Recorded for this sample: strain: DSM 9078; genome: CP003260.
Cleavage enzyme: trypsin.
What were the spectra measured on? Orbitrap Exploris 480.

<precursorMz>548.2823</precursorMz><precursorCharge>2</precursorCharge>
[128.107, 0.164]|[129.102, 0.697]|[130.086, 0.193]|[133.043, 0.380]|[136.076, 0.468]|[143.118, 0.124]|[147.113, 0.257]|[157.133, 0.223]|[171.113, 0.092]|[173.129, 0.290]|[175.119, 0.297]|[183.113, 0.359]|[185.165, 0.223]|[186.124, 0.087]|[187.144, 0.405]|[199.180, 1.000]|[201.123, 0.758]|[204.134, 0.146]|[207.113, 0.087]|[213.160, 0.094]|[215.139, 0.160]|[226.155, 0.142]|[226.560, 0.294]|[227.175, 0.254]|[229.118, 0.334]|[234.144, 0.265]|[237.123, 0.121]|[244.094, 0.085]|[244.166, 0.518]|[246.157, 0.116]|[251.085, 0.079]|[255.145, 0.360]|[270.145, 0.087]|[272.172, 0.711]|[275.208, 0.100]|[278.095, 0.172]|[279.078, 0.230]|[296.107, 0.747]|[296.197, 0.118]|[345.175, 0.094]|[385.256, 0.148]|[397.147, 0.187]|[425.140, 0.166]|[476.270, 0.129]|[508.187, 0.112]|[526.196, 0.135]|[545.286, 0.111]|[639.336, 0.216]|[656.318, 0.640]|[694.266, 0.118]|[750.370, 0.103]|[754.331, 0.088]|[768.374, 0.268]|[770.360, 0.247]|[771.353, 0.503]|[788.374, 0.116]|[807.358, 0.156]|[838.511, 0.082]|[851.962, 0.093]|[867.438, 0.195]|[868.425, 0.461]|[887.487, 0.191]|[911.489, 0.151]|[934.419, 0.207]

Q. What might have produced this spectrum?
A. EVVEYLESK
Confidence: near certain, 99%

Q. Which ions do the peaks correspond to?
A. a2 at 201.123; y1-H2O at 129.102; imm(Y) at 136.076; b2 at 229.118; y6 at 768.374; y2 at 234.144; y1 at 147.113; y5 at 639.336; y7 at 867.438; y1-NH3 at 130.086; y4 at 476.270; y6-H2O at 750.370; y3-H2O at 345.175